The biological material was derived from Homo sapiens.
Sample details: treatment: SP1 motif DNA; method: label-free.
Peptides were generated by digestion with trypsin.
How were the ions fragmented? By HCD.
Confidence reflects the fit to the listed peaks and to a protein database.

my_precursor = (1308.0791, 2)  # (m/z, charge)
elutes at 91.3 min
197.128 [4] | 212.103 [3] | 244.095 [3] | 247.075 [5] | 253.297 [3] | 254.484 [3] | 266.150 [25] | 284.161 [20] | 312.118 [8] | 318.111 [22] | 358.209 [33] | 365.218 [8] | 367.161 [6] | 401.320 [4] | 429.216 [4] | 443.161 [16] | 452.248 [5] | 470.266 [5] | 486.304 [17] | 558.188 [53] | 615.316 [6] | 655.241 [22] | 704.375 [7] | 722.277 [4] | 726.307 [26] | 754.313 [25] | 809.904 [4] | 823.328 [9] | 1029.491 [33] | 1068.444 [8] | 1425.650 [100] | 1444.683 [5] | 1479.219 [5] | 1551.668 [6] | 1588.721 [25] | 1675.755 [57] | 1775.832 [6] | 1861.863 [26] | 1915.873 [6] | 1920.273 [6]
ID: [Gln->pyro-Glu]-QEAMDPVSVSYPSNYMESMKPNK (very strong)
PTMs: cyclisation to pyroglutamate on the N-terminus
Molecular formula: C112H171N27O39S3
Error: +1.8 ppm
Explained intensity: 81%
Bonds covered: 11 of 22
Source protein: Krueppel-like factor 3 (KLF3, P57682)
Marked peaks: internal PV (197.13) | internal PN (212.10) | internal MD (247.08) | internal PVS-H2O (266.15) | internal PVS (284.16) | b3 (312.12) | internal AMD (318.11) | y3 (358.21) | b4 (443.16) | internal PVSVS (470.27) | y4 (486.30) | b5 (558.19) | b6 (655.24) | y6 (704.38) | b7 (754.31) | b8-H2O (823.33) | y18++ (1029.49) | y12 (1425.65) | y13 (1588.72) | y14 (1675.76) | y16 (1861.86)